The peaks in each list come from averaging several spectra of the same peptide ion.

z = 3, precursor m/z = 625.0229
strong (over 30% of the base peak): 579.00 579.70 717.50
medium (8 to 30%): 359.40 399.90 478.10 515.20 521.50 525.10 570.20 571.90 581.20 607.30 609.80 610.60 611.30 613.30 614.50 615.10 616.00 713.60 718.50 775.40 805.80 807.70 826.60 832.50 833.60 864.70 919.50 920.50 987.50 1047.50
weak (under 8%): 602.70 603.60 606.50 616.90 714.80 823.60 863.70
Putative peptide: RKVESIIQSDPVFNLK
ID confidence: near certain, 99%
Close rivals: nothing close
PTMs: none
Molecular formula: C84H141N23O25
Matched intensity: 52%
Cleavages seen: 6 of 15
Stretches of unproven order: R1-I6, P11-N14, L15-K16
Fragment matches: y6++ = 359.40, b8++ = 478.10, y4 or b9++ = 521.50, b10++ = 579.00, y10++ = 581.20, b6 = 713.60, y6 = 717.50, y6 13C = 718.50, b14++ = 807.70, b7 = 826.60, y7 = 832.50, y7 13C = 833.60, y8 = 919.50, y8 13C = 920.50, y9 = 1047.50

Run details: The biological source of the sample is Rattus norvegicus. These are CID spectra. The fragment scans are low resolution (about ±0.5 m/z).